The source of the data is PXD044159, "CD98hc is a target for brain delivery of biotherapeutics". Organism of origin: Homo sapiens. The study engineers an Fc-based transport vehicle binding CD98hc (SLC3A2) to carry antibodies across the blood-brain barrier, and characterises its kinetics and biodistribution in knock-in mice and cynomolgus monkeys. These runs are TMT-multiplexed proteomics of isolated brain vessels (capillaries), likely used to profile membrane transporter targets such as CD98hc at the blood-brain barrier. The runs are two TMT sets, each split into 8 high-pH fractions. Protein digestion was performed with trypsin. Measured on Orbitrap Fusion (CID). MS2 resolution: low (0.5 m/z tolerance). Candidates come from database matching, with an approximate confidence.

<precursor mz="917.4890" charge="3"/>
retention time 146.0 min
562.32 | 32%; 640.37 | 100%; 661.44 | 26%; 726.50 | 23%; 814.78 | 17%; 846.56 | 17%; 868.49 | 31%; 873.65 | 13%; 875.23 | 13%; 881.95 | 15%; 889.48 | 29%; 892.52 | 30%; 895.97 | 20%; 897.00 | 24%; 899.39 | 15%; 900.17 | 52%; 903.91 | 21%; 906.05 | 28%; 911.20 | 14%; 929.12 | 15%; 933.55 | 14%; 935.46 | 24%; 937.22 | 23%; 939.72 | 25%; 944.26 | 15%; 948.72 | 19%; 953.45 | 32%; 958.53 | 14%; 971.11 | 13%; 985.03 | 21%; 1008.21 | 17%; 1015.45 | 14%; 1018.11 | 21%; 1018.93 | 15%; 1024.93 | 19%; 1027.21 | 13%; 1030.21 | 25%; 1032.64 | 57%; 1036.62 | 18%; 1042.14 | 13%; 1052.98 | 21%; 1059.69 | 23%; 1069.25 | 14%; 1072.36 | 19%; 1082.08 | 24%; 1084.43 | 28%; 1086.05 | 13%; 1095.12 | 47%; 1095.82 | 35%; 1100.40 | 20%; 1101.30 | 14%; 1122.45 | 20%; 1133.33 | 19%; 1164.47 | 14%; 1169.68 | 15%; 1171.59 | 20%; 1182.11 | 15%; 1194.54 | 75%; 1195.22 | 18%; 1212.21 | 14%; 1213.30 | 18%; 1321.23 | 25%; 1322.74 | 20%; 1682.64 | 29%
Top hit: AGQMVTVWAAGAGVAHSPPSTLVWK(+229.16) (very strong, 99%)
Modified residues: a TMT 6/10/11-plex tag on K25; Chemical formula: C123[13C]4H197N32[15N]O33S; Monoisotopic mass: 2749.4577 Da; Error: -4.5 ppm; Share of listed intensity explained: 26%; Species: Homo sapiens; Measured neutral mass: 2749.445 Da; Stretches of unproven order: A1-M4, V5-T6, A12-V14, A15-P18, P19-L22, W24-K25
Interpreted peaks:
562.32,y(2)
661.44,y(3)
1059.69,y(7)
726.50,y(11)++
868.49,y(15)++
903.91,y(16)++
939.72,y(17)++
1032.64,y(18)++
1082.08,y(19)++
1182.11,y(21)++
1015.45,b(10)
1072.36,b(11)
846.56,b(18)++
1095.12,b(23)++
1036.62,b(22)-H2O++